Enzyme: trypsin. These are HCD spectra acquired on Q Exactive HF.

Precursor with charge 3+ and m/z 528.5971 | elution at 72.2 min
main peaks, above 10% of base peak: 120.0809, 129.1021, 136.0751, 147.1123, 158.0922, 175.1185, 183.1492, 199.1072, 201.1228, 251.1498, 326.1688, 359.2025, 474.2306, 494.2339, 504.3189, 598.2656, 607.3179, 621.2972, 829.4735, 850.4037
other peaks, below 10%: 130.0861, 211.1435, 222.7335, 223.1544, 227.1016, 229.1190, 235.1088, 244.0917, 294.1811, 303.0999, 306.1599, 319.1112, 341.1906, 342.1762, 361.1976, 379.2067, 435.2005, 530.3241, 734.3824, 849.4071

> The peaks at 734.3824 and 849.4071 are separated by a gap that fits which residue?
The residue matching the gap of 115.0247 is aspartate (D), residue mass 115.0269.

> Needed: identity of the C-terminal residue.
R, arginine.

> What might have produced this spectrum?
HLQDLQDLFDPSR (0.99)

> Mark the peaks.
ion	m/z
y1	175.1185
y3	359.2025
y4	474.2306
y5	621.2972
y6	734.3824
y7	849.4071
b2	251.1498
b3	379.2067
b4	494.2339
b5	607.3179
b7	850.4037
y1-NH3	158.0922
y3-H2O	341.1906
y3-NH3	342.1762
b3-H2O	361.1976
a2	223.1544
int. DL-CO	201.1228
int. DL	229.1190
int. QD	244.0917
imm. F	120.0809

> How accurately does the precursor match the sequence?
The calculated m/z equals 528.5986; accordingly, the error equals -2.8 ppm.